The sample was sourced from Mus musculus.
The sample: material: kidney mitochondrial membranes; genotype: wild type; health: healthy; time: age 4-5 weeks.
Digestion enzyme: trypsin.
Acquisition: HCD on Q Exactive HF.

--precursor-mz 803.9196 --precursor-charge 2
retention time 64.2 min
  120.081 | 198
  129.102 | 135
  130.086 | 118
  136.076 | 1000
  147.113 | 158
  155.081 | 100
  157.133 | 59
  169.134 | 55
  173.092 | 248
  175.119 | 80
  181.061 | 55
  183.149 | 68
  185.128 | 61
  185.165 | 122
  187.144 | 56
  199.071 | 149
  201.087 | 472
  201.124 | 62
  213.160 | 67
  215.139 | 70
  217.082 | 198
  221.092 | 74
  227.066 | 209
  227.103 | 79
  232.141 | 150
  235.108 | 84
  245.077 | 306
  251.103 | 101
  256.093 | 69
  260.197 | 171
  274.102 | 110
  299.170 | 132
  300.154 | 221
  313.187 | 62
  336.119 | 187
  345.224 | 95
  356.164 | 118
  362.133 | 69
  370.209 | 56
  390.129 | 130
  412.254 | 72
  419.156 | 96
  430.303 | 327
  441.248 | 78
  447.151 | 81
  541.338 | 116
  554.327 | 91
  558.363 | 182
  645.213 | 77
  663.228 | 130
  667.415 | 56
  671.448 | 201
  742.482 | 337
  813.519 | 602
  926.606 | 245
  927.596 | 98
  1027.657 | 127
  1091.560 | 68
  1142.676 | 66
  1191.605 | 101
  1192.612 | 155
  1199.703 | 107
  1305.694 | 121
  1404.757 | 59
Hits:
  EDYGDTLAAIQGLLK (0.99)
Modified residues: none | Monoisotopic mass: 1605.8250 Da | Cleavages seen: 12 of 14 | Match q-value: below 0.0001 | Neutral mass: 1605.825 Da
What each peak is: {"129.102": "y1-H2O", "130.086": "y1-NH3", "136.076": "Imm-Y", "147.113": "y1", "157.133": "internal LA-CO", "185.128": "internal LA", "187.144": "internal TL-CO", "215.139": "internal TL", "217.082": "a2", "221.092": "internal YG", "227.066": "b2-H2O", "245.077": "b2", "256.093": "internal GDT-H2O", "260.197": "y2", "274.102": "internal GDT", "299.170": "internal IQG", "313.187": "internal AIQ", "336.119": "internal DYG", "370.209": "internal AIQG", "390.129": "b3-H2O", "412.254": "internal IQGL", "430.303": "y4", "447.151": "b4-H2O", "541.338": "y5-NH3", "558.363": "y5", "663.228": "b6-H2O", "671.448": "y6", "742.482": "y7", "813.519": "y8", "926.606": "y9", "1027.657": "y10", "1142.676": "y11", "1199.703": "y12"}